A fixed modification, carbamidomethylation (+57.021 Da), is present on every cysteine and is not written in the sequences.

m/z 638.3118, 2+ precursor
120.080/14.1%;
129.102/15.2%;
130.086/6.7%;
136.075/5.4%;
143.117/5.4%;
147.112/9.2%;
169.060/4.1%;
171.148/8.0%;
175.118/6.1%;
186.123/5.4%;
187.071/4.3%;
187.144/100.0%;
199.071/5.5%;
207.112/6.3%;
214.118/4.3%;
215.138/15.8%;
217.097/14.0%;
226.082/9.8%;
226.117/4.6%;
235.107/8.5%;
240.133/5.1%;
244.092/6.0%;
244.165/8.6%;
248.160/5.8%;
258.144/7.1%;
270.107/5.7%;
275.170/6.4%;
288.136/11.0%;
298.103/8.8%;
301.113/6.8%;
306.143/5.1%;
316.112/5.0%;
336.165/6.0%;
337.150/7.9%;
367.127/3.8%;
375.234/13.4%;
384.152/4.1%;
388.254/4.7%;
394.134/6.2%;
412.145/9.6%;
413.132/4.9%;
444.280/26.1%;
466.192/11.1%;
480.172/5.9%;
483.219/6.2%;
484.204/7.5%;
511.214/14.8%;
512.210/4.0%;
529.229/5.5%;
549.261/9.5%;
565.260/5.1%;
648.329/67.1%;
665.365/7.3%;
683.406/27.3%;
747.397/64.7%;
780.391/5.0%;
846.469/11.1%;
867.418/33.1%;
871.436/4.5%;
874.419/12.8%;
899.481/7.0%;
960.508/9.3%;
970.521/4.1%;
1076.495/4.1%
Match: EGENVVGSETRV (confident)
Mods: none
Molecular formula: C51H86N16O22
Matched intensity: 31%
Cleavages seen: 6 of 11
Neutral mass: 1274.609 Da
Fragment assignments: 169.060 is b2-H2O, 187.071 is b2, 298.103 is b3-H2O, 301.113 is internal-GEN, 316.112 is b3, 375.234 is y3, 412.145 is b4-H2O, 413.132 is b4-NH3, 511.214 is b5-H2O, 529.229 is b5, 648.329 is y6, 747.397 is y7, 846.469 is y8, 960.508 is y9

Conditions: The proteins underwent trypsin digestion. Peptides were fragmented with HCD and the spectra were recorded on Q Exactive.